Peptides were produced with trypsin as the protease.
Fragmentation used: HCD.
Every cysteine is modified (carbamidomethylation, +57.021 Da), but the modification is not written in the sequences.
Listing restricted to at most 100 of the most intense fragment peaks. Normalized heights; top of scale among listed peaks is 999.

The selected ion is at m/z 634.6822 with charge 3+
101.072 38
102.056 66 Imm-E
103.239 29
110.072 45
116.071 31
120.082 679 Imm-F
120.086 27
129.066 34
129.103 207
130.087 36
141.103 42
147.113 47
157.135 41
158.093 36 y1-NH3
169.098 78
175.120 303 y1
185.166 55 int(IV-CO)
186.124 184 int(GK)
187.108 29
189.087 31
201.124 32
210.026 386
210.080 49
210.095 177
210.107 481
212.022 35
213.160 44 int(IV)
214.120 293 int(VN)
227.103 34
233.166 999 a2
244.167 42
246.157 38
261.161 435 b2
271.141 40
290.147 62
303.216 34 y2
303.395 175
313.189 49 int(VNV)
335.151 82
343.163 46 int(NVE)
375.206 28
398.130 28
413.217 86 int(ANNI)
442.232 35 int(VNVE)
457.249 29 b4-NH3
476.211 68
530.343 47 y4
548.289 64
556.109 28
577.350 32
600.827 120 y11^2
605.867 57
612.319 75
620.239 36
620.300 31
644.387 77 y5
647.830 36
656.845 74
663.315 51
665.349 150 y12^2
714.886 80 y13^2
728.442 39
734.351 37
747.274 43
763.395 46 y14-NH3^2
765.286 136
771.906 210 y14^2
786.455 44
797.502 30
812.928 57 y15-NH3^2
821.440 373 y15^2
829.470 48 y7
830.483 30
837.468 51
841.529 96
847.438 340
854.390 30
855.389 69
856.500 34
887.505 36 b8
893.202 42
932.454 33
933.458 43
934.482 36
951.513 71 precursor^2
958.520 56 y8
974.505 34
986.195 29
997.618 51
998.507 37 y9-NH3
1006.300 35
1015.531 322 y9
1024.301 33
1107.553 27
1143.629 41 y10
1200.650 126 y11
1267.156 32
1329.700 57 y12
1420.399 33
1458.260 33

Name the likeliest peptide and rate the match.
1) FIVNVEGKGENANNIKR, secure, 99%

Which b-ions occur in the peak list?
b2 and b8.

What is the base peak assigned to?
You are looking at a2 at m/z 233.166, which corresponds to the first 2 residues (FI), charge 1+, minus CO.